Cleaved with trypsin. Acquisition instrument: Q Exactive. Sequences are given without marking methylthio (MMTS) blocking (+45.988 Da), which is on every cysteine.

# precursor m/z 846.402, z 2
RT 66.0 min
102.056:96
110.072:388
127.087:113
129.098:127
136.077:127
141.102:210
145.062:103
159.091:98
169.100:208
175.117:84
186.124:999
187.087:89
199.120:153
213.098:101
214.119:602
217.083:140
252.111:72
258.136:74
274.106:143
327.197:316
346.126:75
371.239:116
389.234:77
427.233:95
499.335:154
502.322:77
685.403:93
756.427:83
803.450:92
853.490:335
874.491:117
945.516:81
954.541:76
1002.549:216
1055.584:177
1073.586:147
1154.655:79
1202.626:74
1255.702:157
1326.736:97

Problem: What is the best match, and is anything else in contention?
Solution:
- SGESEEAGAAATELIEK	almost certain

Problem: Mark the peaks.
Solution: 102.056 -> E immonium, 145.062 -> b2, 274.106 -> b3, 389.234 -> y3, 502.322 -> y4, 803.450 -> y7, 874.491 -> y8, 945.516 -> y9, 1002.549 -> y10, 1055.584 -> y11-H2O, 1073.586 -> y11, 1202.626 -> y12